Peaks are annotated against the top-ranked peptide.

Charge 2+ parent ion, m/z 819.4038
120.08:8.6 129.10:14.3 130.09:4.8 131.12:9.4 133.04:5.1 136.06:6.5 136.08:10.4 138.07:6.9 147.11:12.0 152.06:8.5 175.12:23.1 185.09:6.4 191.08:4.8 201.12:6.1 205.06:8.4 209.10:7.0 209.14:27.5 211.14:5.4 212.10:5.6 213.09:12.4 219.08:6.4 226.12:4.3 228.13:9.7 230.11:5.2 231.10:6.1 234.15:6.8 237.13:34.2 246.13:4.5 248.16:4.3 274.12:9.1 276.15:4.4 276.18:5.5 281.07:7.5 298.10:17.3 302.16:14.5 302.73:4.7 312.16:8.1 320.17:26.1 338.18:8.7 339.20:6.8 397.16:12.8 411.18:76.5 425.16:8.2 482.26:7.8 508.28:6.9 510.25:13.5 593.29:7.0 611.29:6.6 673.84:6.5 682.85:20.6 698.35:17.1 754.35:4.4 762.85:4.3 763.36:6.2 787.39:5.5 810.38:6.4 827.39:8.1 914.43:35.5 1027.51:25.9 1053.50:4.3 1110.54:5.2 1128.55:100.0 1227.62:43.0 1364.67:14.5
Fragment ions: 133.04 Imm-C(cam); 136.08 Imm-Y; 175.12 y1; 201.12 int(VT); 209.14 int(HV-CO); 213.09 int(ET-H2O); 231.10 int(ET); 237.13 int(HV); 246.13 a2; 274.12 b2; 298.10 int(C[Carbamidomethyl]H); 320.17 y2-H2O; 338.18 y2; 397.16 int(C[Carbamidomethyl]HV); 411.18 b3; 482.26 a4; 510.25 b4; 593.29 b5-H2O; 611.29 b5; 673.84 y12-H2O²⁺; 682.85 y12²⁺; 698.35 y6; 754.35 y13-NH3²⁺; 762.85 y13²⁺; 763.36 y13²⁺ iso1; 810.38 precursor-H2O²⁺; 827.39 y7; 914.43 y8; 1027.51 y9; 1110.54 y10-H2O; 1128.55 y10; 1227.62 y11; 1364.67 y12
Best hit: IC[Carbamidomethyl]HVTLSETASTYR
How sure: confident, 99%
PTMs: carbamidomethylation on C2 | Chemical formula: C69H112N20O24S | Error: +3.1 ppm | Source protein: Vacuolar protein sorting-associated protein 13 (vps-13a, Q94010) | Protein positions: 2785-2798 | Order not fixed by the main ion series: T9-T12

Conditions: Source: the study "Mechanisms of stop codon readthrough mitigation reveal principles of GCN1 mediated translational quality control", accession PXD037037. The study covers Caenorhabditis elegans and Homo sapiens. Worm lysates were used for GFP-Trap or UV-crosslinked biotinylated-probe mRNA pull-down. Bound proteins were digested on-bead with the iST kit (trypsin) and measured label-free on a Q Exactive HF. The proteins had been digested by trypsin. Setup: Q Exactive HF, HCD.